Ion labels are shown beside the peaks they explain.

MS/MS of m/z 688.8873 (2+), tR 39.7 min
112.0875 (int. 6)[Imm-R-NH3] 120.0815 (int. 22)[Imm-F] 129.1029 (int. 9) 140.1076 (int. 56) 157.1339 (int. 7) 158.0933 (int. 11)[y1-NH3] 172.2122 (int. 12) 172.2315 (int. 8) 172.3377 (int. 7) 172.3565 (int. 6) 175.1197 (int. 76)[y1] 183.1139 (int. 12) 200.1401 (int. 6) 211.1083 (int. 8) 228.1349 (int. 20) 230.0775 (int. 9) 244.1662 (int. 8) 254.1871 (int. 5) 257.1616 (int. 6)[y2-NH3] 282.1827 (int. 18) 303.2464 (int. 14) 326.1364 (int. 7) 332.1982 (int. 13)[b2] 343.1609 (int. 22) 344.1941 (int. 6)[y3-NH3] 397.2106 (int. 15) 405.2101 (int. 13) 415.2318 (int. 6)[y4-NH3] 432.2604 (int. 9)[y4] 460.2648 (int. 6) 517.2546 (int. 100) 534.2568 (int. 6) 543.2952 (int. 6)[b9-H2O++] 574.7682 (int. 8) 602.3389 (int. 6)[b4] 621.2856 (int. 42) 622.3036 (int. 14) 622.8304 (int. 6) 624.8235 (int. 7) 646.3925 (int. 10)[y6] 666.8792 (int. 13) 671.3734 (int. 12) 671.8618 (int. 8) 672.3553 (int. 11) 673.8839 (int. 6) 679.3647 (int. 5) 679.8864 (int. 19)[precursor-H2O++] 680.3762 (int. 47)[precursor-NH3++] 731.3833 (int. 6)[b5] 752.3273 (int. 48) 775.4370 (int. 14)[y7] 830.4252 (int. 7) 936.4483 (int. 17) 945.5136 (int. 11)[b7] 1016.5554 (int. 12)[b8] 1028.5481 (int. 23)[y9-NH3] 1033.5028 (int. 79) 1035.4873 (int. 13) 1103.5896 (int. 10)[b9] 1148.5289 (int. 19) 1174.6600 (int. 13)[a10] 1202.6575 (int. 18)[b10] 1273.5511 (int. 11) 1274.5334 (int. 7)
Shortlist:
- FK(prop)NRETIASVR (0.90)
Formula: C60H101N19O18
Error: +2.1 ppm
Share of listed intensity explained: 33%
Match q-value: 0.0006
From protein: DNA-directed RNA polymerase II subunit RPB4 (POLR2D, O15514)
Position in protein: 74-84
Precursor neutral mass: 1375.760 Da

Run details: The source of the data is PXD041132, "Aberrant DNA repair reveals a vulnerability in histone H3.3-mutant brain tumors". Derived from Homo sapiens. Conditions of this sample: strain: U2OS; material: cells (histone gel bands from total extract). Digest: trypsin. Spectra were recorded on Q Exactive HF using HCD fragmentation.